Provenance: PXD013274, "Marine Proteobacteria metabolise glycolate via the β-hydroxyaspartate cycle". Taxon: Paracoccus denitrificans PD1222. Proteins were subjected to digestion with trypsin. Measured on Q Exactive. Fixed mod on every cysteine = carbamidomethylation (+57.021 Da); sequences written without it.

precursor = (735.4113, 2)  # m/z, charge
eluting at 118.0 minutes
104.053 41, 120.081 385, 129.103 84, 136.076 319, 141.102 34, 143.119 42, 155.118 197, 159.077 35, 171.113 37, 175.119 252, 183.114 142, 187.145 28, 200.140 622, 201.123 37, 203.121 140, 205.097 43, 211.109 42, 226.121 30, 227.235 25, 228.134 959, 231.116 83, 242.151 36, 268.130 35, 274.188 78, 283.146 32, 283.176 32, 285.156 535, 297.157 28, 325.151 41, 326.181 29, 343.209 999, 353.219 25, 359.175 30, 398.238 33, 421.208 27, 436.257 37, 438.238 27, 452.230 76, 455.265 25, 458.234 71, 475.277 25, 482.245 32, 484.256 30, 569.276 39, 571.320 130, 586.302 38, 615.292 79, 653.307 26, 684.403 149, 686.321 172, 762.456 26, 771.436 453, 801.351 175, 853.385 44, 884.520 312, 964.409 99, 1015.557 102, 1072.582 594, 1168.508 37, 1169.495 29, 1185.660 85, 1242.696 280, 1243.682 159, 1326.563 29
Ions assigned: y1+ +R (175.12), y3+ +PA (343.21), y4+ +D (458.23), y5+ +L (571.32), y6+ +I (684.40), y7+ +S (771.44), y8+ +I (884.52), y9+ +M (1015.56), y10+ +G (1072.58), y11+ +L (1185.66), y12+ +G (1242.70), b2+ +NL (228.13), b3+ +G (285.16), b4+ +L (398.24), b5+ +G (455.27), b6+ +M (586.30), y3-NH3+ (326.18), b2-NH3+ (211.11), b3-NH3+ (268.13), b5-NH3+ (438.24), b6-NH3+ (569.28), a2+ (200.14), int LG-CO (143.12), int LG (171.11), int IS-H2O (183.11), int IS (201.12), int GLGM (359.18), Imm-M (104.05)
Top hit: NLGLGMISILDPAR
Match confidence: 0.99
Also possible: nothing close
Monoisotopic mass: 1468.8072 Da
Precursor mass error: +0.6 ppm
Share of listed intensity explained: 69%
Bond coverage: 11 of 13
Protein's organism: Paracoccus denitrificans
Neutral mass: 1468.808 Da
Residues the ladder does not order: N1-L2, P12-A13